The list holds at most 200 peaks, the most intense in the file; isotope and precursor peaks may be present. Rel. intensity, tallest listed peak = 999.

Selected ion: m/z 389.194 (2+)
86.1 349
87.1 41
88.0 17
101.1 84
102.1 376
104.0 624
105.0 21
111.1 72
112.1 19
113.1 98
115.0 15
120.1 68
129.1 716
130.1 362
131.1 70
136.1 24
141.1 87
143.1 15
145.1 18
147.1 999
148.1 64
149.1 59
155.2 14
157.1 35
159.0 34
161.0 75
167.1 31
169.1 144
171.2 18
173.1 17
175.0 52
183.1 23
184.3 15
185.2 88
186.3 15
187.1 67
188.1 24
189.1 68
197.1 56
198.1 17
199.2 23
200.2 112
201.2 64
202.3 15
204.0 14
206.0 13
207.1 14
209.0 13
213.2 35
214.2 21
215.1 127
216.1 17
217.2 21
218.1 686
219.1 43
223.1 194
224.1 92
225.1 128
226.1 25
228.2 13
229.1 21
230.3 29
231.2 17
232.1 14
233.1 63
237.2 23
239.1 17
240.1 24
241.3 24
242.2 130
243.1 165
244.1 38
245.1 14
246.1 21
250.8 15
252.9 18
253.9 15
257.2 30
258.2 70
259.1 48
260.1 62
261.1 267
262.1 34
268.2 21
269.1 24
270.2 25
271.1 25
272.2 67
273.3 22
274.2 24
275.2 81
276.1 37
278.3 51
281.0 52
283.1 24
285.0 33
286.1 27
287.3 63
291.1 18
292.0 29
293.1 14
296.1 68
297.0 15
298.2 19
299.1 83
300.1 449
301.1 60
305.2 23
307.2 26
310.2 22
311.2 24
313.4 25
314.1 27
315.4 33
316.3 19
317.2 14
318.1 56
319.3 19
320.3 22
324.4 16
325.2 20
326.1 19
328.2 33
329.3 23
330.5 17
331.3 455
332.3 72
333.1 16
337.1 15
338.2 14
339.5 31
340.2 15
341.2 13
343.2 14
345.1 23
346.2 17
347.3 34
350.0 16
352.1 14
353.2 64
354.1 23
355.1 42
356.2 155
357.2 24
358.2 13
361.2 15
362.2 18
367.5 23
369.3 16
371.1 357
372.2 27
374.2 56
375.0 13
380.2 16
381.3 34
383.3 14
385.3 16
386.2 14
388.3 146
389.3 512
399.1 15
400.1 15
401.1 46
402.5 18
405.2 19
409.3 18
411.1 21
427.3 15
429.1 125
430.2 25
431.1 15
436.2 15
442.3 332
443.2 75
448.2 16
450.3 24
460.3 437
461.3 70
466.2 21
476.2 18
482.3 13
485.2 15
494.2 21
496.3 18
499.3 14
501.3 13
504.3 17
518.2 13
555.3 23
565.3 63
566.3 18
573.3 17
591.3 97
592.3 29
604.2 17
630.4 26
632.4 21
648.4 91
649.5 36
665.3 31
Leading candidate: EGMELAK
Match probability: 99%
Could also be: none
Modified residues: none
Formula: C32H56N8O12S
Calculated monoisotopic mass: 776.3738 Da
Share of listed intensity explained: 43%
Cleavages seen: 6 of 6
Source protein: Universal stress protein (MCON_2642, F4BZI6)
Position in protein: 21-27
Species: Methanothrix soehngenii
Precursor neutral mass: 776.373 Da
Residues the ladder does not order: none
Peaks accounted for: 147.1 y1, 129.1 y1-H2O, 218.1 y2, 104.0 imm M, 331.3 y3, 300.1 b3-H2O, 460.3 y4, 102.1 a1, 86.1 imm L/I, 169.1 b2-H2O, 429.1 b4-H2O, 200.2 y2-H2O, 591.3 y5, 648.4 y6, 461.3 y4 13C, 187.1 b2, 318.1 b3, 649.5 y6 13C, 592.3 y5 13C, 430.2 b4-H2O 13C

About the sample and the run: Recorded for this sample: organism: Ruminiclostridium cellulolyticum + Desulfovibrio vulgaris + Methanospirillum hungatei + Methanosaeta concilii; strain: H10 + Hildenborough + JF-1 + GP6; material: cells (quad-culture cell pellet); medium: modified VM medium with 10 g/L cellulose. The digest was prepared with trypsin. MS2 spectra: HCD, acquired on LTQ Orbitrap Elite. Fragment masses are of low resolution, good to about 0.5 m/z.